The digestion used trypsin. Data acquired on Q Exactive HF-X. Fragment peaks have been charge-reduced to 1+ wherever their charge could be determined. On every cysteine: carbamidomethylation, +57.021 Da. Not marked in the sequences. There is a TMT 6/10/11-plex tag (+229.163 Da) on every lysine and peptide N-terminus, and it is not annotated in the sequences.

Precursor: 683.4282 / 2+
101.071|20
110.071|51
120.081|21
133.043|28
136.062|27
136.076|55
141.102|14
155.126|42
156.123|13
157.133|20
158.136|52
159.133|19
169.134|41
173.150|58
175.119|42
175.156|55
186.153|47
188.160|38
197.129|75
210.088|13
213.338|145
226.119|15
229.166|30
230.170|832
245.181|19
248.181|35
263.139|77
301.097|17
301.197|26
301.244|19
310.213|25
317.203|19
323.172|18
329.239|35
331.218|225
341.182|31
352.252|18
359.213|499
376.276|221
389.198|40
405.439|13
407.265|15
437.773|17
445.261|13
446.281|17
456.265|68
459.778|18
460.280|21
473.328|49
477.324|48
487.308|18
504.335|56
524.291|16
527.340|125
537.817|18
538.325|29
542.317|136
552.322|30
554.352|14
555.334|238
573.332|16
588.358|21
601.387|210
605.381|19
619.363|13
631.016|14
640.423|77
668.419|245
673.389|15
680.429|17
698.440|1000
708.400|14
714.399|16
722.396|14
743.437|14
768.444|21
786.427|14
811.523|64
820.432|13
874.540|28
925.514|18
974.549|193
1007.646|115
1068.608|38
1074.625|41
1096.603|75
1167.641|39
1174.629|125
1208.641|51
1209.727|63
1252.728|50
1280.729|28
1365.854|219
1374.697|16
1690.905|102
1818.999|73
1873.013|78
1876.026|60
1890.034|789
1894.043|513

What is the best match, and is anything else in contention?
EPVLPPQK
P(correct): 0.99

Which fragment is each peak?
376.276 y1, 504.335 y2, 601.387 y3, 698.440 y4, 811.523 y5, 1007.646 y7, 359.213 b1, 456.265 b2, 555.334 b3, 668.419 b4, 487.308 y2-NH3, 680.429 y4-H2O, 331.218 a1, 527.340 a3, 640.423 a4, 1365.854 parent, 310.213 int. PVL, 323.172 int. PPQ, 407.265 int. PVLP, 101.071 imm Q, 230.170 tag ion

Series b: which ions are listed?
b1, b2, b3 and b4.